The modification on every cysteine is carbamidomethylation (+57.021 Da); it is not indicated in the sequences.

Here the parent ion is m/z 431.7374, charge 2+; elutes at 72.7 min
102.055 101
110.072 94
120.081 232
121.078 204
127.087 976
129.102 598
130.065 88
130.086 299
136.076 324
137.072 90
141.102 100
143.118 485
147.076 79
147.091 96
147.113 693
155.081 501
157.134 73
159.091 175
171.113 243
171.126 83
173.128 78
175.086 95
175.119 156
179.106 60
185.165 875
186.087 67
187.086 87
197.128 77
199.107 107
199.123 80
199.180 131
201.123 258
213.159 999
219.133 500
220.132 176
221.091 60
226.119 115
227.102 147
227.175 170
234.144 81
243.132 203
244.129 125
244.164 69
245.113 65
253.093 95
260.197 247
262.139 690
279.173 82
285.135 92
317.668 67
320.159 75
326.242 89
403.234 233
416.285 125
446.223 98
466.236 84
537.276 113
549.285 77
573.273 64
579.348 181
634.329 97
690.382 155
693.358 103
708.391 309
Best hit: GPEYGVLK
Confidence: 99%
Chemical formula: C40H63N9O12
Theoretical neutral mass: 861.4596 Da
Bond coverage: 5 of 7
Protein: isoleucine--tRNA ligase (LOC112293672, A0A2K1J8Y9)
Protein positions: 563-570
Protein's organism: Physcomitrium patens
Observed mass: 861.460 Da
Order not fixed by the main ion series: G1-P2, G5-V6
Peak labels: [(102.055, "imm(E)"), (127.087, "a2"), (129.102, "y1-18"), (130.086, "y1-17"), (136.076, "imm(Y)"), (137.072, "b2-18"), (147.113, "y1"), (155.081, "b2"), (260.197, "y2"), (320.159, "int(YGV)"), (416.285, "y4"), (579.348, "y5"), (690.382, "y6-18"), (708.391, "y6")]

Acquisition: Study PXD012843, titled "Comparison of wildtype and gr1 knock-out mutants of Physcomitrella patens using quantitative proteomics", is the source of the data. The sample comes from Physcomitrium patens. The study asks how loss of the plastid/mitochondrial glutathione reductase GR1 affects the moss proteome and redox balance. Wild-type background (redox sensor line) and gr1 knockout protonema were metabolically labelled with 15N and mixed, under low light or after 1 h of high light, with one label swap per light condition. The sample was digested using trypsin. The fragmentation method was HCD, and the measurements were made on Q Exactive.